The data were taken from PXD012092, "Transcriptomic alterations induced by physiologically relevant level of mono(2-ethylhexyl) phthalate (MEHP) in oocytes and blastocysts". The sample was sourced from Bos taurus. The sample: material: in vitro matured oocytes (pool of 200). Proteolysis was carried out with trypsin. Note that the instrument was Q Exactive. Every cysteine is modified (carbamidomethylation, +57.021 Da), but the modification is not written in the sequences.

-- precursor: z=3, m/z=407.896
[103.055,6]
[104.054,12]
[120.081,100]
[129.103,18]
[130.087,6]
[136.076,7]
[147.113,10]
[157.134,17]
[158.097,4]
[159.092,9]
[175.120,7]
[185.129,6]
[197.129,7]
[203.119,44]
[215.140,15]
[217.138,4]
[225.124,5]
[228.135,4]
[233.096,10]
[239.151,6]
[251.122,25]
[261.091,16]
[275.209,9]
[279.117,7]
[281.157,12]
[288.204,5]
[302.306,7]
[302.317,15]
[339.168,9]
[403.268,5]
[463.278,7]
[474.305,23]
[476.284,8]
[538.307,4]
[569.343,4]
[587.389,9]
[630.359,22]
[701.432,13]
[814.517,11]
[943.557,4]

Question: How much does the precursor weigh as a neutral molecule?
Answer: A neutral mass of 1220.666 Da follows from (m/z − 1.00728) × 3.

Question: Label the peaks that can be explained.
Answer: y1 +K (147.113), y2 +K (275.209), y3 +Q (403.268), y4 +A (474.305), y5 +L (587.389), y6 +N (701.432), y7 +L (814.517), y8 +E (943.557), b2 +FM (279.117), y1-H2O (129.103), y1-NH3 (130.087), y8-H2O++ (463.278), a2 (251.122), internal LA-CO (157.134), internal LA (185.129), internal LN (228.135), internal ME-CO (233.096), internal ME (261.091), Imm-M (104.054), Imm-F (120.081)

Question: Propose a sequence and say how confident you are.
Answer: FMELNLAQKK
Estimated confidence: 0.99

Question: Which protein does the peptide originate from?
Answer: Prefoldin subunit 3 (VBP1, Q2TBX2), residues 62 to 71; the same sequence is also encoded elsewhere (other genes: 1).